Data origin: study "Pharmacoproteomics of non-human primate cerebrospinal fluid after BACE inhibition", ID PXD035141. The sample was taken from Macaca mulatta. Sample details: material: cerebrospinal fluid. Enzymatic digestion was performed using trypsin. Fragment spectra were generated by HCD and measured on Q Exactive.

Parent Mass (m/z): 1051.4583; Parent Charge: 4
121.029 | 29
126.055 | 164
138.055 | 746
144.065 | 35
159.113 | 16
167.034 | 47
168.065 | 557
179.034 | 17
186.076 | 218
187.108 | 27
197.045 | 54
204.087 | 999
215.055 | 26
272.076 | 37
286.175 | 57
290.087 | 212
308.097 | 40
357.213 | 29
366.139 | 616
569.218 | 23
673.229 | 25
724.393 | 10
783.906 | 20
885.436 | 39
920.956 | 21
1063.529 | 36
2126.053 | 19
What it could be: unassigned
Neutral mass: 4201.804 Da